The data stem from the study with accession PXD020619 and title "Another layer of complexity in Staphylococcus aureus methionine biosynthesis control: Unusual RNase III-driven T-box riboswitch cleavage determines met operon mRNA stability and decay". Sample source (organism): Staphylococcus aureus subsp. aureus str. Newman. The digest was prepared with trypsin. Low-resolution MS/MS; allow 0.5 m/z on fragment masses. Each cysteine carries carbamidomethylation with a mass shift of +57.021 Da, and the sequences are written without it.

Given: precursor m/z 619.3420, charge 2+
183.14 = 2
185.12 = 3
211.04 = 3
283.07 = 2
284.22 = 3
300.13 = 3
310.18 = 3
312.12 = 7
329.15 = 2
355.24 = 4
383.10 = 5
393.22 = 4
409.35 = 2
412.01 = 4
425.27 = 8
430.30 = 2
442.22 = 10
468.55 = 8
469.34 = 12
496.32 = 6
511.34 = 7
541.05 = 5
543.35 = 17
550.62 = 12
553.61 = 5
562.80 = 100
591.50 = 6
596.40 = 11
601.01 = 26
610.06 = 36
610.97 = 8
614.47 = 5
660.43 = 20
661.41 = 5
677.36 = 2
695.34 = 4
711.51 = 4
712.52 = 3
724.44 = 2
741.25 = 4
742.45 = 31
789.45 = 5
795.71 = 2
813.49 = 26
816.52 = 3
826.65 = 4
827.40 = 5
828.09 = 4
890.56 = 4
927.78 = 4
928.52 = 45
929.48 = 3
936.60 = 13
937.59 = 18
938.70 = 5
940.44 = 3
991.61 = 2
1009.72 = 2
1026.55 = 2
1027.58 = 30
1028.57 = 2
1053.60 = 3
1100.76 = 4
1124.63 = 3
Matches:
- LPVDAQATSAVR(+10) - 0.99
Formula: C46[13C]6H90N12[15N]4O18; Matched intensity: 67%; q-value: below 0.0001; Protein match: Aerobactin biosynthesis IucA/IucC family protein (NWMN_2080, A0A0H3K9W0); Residues: 302-313; Organism: Staphylococcus aureus; Neutral mass: 1236.669 Da; Stretches of unproven order: none
Peak annotations: y1 (185.12), y2 (284.22), y3 (355.24), y4 (442.22), y5 (543.35), y6 (614.47), y7 (742.45), y8 (813.49), y9 (928.52), y10 (1027.58), y11 (1124.63), y11^2 (562.80), b2 (211.04), b3 (310.18), b4 (425.27), b5 (496.32), b7 (695.34), b11 (1053.60), y7-18 (724.44), b7-18 (677.36), b10-18 (936.60), b10-17 (937.59), a2 (183.14), y6-18 or a6 (596.40), parent-18^2 (610.06), y9+i (929.48), b10-17+i (938.70), y10+i (1028.57)